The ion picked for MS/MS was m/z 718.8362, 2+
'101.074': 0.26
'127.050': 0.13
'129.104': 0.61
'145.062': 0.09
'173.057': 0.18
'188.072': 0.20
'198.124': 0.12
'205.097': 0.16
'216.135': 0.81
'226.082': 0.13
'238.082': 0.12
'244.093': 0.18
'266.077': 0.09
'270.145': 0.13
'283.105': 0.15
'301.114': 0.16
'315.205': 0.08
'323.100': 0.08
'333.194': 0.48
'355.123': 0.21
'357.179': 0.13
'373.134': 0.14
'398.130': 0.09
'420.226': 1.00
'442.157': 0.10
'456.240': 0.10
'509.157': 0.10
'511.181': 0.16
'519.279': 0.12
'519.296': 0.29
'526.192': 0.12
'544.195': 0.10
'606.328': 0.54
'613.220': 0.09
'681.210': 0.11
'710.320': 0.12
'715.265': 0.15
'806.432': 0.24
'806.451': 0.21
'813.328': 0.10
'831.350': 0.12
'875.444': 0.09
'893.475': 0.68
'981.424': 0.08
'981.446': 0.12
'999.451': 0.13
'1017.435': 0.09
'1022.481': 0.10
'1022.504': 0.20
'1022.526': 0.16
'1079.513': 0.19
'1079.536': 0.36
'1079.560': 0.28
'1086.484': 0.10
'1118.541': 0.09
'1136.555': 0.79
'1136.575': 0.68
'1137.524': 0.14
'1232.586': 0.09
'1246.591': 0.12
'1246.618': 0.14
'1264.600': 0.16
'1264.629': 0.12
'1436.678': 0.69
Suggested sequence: GDQGGESSLSVSKW
Confidence in the match: 0.99
Other candidates: none
Modifications: none | Precursor error: -0.1 ppm | Cleavages seen: 11 of 13 | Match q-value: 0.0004 | From protein: Semaphorin-7A (SEMA7A, O75326) | Residues: 268-281 | Organism: Homo sapiens | Precursor neutral mass: 1435.658 Da | Order not shown by the fragments: G1-D2, S8-L9
Matched peaks:
y3 420.226
int SK 216.135
y11 1136.555
p 1436.678
y8 893.475
y5 606.328
y2 333.194
y10 1079.536
y4 519.296
y7 806.432
b2 173.057
int DQ 244.093
b3 301.114
y1 205.097
y9 1022.526
b3-H2O 283.105
y12-H2O 1246.618
b11-H2O 999.451
b6-H2O 526.192
int SK-H2O 198.124
b9 831.350
y12 1264.629
p-NH3 2+ 710.320
b12-H2O 1086.484
b6 544.195
b9-H2O 813.328
b13 1232.586
b7-H2O 613.220
b11 1017.435
b5-NH3 398.130
a2 145.062
y11-H2O 1118.541
int VSK 315.205

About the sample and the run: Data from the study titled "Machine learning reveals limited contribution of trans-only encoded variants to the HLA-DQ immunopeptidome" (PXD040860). Species: Homo sapiens. The sample: run type: fraction series; strain: IHW09090; material: HLA-homozygous B lymphoblastoid cells; medium: RPMI with 15% fetal bovine serum and sodium pyruvate; extract: HLA-DQ-bound peptides (SPVL3 antibody affinity eluate); fraction: RP-HPLC fraction 20. Was there a digestion step? No, the peptides were measured without protease treatment. Acquisition was done on TripleTOF 5600.